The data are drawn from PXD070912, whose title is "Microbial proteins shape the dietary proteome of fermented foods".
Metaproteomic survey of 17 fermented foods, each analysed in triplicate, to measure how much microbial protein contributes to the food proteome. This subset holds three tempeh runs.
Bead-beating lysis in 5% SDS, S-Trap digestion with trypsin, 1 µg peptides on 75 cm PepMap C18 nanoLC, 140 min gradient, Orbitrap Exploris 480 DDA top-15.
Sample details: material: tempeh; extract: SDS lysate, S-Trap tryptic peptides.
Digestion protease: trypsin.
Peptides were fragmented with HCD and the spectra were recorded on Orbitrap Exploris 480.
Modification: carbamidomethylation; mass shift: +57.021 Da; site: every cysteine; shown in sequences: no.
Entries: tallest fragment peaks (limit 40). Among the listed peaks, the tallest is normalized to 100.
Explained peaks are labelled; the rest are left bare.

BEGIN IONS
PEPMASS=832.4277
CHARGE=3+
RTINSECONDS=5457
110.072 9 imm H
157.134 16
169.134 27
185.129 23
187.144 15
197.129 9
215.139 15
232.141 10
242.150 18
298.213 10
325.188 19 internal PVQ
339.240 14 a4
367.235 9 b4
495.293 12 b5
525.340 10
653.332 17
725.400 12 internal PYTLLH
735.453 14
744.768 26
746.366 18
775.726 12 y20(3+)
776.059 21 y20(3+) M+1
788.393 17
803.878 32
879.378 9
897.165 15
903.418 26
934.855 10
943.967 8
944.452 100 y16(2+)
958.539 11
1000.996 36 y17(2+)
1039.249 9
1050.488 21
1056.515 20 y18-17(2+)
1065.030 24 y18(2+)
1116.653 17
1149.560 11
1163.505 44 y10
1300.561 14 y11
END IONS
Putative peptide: LGPVQLPYTLLHPN[Deamidated]SEEGLTCR
Probability correct: 50%
Other contenders: something unlisted (50%)
Measured neutral mass: 2494.261 Da